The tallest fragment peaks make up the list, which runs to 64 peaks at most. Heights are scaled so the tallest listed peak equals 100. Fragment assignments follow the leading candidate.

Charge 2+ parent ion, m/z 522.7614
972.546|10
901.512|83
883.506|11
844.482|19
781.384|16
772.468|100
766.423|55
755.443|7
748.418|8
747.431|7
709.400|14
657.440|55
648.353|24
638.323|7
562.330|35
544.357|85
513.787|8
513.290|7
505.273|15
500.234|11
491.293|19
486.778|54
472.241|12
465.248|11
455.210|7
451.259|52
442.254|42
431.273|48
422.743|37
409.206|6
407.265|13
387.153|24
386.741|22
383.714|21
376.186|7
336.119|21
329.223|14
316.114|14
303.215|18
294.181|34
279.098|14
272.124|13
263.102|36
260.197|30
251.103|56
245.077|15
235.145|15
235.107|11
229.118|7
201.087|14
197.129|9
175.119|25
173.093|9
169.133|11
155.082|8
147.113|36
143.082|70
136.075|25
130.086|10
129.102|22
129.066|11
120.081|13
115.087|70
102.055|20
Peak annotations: 147.113 y1 +K | 303.215 y2 +R | 491.293 y4 +TS | 562.330 y5 +A | 709.400 y6 +F | 766.423 y7 +G | 383.714 y7(2+) | 465.248 y8(2+) +Y | 279.098 b2 +DY | 336.119 b3 +G | 129.102 y1-H2O | 130.086 y1-NH3 | 748.418 y7-H2O | 251.103 a2 | 120.081 imm F | 136.075 imm Y
Proposed sequence: DYGFATSRK (0.99)
Modifications: none; Calculated monoisotopic mass: 1043.5036 Da; Precursor error: +4.4 ppm; Share of listed intensity explained: 23%; Source protein: Putative aminopeptidase (Celly_0601, F0RAP3); Position in protein: 327-335; Species: Cellulophaga lytica; Residues whose order the peaks leave open: T6-S7
Likely interfering peptide: AAEDLLQKR (2+), giving 143.082 b2 | 175.119 y1 | 272.124 b3 | 387.153 b4 | 431.273 y3 | 500.234 b5 | 544.357 y4 | 657.440 y5 | 772.468 y6 | 901.512 y7 | 972.546 y8

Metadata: Species in the dataset: Cellulophaga lytica and Pseudosulfitobacter pseudonitzschiae. Recorded for this sample: material: cells from agar colonies; medium: RMAR agar (1.2% agar). The enzyme used for digestion was trypsin. MS/MS on Orbitrap Exploris 480, fragmentation by HCD.